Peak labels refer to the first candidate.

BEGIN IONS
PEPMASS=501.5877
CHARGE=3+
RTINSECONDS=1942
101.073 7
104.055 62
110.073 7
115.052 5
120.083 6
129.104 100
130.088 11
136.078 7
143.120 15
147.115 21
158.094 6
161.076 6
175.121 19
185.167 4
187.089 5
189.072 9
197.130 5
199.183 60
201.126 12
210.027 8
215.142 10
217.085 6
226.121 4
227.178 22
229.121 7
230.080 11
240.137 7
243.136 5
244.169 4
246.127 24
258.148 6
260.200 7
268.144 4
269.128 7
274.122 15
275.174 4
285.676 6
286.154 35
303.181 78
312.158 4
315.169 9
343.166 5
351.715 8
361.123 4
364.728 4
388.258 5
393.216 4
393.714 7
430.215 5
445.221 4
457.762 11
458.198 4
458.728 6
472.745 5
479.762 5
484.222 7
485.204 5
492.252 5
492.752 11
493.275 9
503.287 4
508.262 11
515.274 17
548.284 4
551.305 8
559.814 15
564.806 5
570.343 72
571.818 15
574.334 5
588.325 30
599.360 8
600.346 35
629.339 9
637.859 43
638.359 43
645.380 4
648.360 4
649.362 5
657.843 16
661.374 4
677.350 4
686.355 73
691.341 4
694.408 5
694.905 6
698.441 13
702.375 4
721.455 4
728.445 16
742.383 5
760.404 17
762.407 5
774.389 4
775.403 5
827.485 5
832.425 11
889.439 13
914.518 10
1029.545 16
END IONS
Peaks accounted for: 175.121: y1, 570.343: y5, 285.676: y5^2, 698.441: y6, 827.485: y7, 914.518: y8, 457.762: y8^2, 1029.545: y9, 515.274: y9^2, 571.818: y10^2, 629.339: y11^2, 657.843: y12^2, 686.355: y13^2, 189.072: b2, 361.123: b4, 158.094: y1-NH3, 677.350: y13-H2O^2, 161.076: a2, 230.080: internal GGD, 343.166: internal GGDI, 101.073: immonium Q, 104.055: immonium M
First choice: MGGDIDSEKPGQIR, 95%
Elemental formula: C61H103N19O23S | Precursor error: +14.5 ppm | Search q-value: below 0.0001 | Organism: Leuconostoc gelidum | Measured neutral mass: 1501.741 Da | Residues the ladder does not order: P10-I13

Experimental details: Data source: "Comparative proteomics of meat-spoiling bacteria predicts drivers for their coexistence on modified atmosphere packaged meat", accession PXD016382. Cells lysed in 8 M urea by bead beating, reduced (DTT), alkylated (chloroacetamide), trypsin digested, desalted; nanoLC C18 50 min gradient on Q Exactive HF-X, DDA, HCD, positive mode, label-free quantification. Sample conditions: material: bacterial cells; medium: meat simulation medium; time: exponential growth phase. Proteins were cut into peptides with trypsin. Fragmentation by HCD; spectra measured on Q Exactive HF-X.